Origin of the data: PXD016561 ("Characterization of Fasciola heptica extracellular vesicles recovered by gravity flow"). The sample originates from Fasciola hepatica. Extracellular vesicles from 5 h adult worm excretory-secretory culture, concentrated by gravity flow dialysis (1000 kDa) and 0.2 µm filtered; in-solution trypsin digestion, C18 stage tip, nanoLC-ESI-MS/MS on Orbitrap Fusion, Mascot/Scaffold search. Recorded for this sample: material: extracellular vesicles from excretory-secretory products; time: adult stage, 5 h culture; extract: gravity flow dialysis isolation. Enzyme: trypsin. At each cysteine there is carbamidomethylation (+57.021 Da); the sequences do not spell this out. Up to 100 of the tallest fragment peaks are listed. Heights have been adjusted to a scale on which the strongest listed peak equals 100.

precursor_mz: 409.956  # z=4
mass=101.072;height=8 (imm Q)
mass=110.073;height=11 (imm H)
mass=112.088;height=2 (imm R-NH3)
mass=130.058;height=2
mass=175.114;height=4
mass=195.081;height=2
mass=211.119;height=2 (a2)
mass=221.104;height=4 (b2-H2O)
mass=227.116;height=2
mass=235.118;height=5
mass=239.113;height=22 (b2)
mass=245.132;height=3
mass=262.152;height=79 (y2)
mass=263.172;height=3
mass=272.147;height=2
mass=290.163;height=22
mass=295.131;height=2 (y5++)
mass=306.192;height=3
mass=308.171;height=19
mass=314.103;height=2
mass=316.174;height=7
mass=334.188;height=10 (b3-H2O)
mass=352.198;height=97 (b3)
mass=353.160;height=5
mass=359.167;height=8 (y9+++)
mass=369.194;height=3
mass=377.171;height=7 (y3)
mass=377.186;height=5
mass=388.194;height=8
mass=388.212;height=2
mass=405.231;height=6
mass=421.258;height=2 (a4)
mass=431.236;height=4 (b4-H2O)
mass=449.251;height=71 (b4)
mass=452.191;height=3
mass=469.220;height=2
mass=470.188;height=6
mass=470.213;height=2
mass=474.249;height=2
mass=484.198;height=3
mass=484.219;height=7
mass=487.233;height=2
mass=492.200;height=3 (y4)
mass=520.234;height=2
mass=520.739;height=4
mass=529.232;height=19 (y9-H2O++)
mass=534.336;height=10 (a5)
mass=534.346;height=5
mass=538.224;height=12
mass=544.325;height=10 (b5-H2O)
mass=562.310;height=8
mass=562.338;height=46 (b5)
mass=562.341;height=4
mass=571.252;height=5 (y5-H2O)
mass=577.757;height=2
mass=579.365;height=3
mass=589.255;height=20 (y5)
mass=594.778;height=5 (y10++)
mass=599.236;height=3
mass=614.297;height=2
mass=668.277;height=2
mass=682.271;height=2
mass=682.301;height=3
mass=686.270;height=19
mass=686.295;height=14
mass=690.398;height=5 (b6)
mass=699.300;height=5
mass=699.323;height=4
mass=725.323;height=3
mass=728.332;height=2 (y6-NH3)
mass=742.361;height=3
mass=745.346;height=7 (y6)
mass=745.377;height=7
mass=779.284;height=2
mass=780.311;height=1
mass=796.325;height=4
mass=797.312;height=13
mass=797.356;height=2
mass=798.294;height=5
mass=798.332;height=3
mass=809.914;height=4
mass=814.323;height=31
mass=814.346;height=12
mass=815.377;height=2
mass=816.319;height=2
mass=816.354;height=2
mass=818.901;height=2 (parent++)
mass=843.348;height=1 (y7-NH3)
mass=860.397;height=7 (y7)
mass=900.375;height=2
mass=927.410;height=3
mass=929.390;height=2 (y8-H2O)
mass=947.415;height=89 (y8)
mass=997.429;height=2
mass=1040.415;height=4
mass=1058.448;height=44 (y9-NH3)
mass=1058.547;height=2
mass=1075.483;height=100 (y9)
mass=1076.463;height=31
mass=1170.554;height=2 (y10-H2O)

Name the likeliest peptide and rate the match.
HTIPIQSDRPDDSR (0.99)